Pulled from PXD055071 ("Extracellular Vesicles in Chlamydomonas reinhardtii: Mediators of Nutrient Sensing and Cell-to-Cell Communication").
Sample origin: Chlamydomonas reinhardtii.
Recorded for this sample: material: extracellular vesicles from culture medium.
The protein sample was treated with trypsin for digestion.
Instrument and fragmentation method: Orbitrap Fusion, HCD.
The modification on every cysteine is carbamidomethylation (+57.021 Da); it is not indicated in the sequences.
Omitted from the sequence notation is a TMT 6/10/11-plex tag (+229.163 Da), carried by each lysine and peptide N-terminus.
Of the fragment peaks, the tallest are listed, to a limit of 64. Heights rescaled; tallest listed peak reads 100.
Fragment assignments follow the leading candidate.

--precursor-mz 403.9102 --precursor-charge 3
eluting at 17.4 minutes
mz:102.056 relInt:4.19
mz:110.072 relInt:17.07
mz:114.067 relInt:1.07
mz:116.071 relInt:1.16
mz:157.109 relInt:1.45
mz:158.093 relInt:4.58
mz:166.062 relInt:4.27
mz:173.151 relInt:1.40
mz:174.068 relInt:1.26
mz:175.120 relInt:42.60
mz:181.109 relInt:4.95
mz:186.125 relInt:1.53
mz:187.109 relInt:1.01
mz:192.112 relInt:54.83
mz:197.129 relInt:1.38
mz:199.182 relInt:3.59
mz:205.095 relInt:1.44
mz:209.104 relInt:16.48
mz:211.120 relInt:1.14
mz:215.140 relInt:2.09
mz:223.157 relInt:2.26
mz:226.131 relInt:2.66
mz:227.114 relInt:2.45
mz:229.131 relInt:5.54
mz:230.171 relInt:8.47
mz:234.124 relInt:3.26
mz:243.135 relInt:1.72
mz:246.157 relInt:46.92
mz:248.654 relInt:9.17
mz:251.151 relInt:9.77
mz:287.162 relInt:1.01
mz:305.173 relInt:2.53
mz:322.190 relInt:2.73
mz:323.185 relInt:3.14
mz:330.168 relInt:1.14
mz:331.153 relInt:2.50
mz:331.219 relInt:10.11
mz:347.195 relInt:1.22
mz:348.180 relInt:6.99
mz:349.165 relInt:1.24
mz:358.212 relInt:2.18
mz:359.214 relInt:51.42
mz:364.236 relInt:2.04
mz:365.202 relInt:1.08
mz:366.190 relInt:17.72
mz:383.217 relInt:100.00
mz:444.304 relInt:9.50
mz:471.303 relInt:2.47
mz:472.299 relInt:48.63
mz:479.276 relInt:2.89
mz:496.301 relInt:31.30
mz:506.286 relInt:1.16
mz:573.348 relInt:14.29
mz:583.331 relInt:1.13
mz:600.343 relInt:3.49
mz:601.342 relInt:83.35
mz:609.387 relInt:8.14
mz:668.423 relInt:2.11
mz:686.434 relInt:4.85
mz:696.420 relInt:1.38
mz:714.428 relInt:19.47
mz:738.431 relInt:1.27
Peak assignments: 175.120 -> y1 +R, 246.157 -> y2 +A, 383.217 -> y3 +H, 192.112 -> y3++, 496.301 -> y4 +I, 248.654 -> y4++, 609.387 -> y5 +L, 738.431 -> y6 +E, 359.214 -> b1 +E, 472.299 -> b2 +L, 601.342 -> b3 +E, 714.428 -> b4 +L, 157.109 -> y1-H2O, 158.093 -> y1-NH3, 229.131 -> y2-NH3, 366.190 -> y3-NH3, 479.276 -> y4-NH3, 583.331 -> b3-H2O, 696.420 -> b4-H2O, 331.219 -> a1, 444.304 -> a2, 573.348 -> a3, 686.434 -> a4, 181.109 -> int(HA-CO), 209.104 -> int(HA), 215.140 -> int(LE-CO), 223.157 -> int(IH-CO), 243.135 -> int(LE), 251.151 -> int(IH), 322.190 -> int(IHA), 364.236 -> int(LIH), 102.056 -> E immonium, 110.072 -> H immonium, 230.171 -> intact tag
Putative peptide: ELELIHAR [very high]
PTMs: only the fixed ones | Theoretical neutral mass: 1208.7080 Da | Mass error: +0.6 ppm | Cleavages seen: 7 of 7 | Order taken from the database: none